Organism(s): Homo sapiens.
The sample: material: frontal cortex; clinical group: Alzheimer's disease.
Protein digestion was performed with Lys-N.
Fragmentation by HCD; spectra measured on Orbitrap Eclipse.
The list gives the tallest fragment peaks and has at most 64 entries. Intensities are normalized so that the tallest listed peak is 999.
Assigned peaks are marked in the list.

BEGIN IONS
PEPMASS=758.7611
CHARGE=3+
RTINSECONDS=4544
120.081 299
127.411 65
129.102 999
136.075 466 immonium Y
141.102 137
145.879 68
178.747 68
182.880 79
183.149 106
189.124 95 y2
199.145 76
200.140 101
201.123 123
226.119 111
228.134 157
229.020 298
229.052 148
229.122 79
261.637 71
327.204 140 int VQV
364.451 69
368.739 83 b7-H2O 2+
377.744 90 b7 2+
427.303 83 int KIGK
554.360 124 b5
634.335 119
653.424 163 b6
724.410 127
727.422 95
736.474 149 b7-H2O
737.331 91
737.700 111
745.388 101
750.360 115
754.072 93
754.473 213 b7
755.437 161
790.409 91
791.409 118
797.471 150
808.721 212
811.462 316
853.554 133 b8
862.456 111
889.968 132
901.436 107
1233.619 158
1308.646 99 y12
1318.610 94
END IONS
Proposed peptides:
  KVQVVVTVLDYDKIGKNDAIG 90%
PTMs: none
Mass error: -0.7 ppm
Explained intensity: 25%
Backbone bonds with an ion: 6 of 20
Protein match: Synaptotagmin-1 (SYT1, P21579)
Taxon: Homo sapiens
Observed mass: 2273.261 Da
Residues the ladder does not order: K1-V5, D10-A19, I20-G21